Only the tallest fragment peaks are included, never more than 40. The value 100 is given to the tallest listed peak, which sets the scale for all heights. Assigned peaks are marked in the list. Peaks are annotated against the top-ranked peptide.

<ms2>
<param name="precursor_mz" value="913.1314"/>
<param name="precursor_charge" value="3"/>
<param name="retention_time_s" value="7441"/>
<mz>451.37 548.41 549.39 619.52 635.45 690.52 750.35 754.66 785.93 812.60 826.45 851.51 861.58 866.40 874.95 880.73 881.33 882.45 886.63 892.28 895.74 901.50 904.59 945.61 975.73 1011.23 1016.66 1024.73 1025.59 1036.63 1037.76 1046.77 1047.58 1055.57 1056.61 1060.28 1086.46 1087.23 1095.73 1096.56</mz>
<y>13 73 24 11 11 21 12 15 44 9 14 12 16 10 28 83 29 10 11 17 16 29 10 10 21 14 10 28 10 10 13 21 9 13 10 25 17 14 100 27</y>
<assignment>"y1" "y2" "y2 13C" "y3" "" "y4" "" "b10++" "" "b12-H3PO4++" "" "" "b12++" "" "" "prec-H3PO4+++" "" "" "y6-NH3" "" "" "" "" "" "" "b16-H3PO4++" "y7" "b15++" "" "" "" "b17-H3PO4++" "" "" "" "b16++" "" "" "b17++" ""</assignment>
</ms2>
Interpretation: [+304.2071]-TGTC[+57.0215]RISMS[+79.9663]EVDLNVAAPK[+304.2071]
Chance of being right: 45%
Next best: [+304.2071]-TGTC[+57.0215]RIS[+79.9663]MSEVDLNVAAPK[+304.2071] 25%; [+304.2071]-TGT[+79.9663]C[+57.0215]RISMSEVDLNVAAPK[+304.2071] 5%
Measured neutral mass: 2736.372 Da

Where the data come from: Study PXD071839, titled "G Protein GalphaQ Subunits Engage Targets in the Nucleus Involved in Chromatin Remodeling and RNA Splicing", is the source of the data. Sample source (organism): Homo sapiens. Experimental condition: strain: HEK293A; material: cells; extract: streptavidin pulldown of biotinylated proteins; multiplexed conditions: Galphaq(Q209L)-TurboID, Galphaq(wild type)-TurboID, TurboID-CaaX control. Digestion enzyme: trypsin. Recorded with CID fragmentation (instrument: Orbitrap Fusion). The fragment scans are low resolution (about ±0.5 m/z).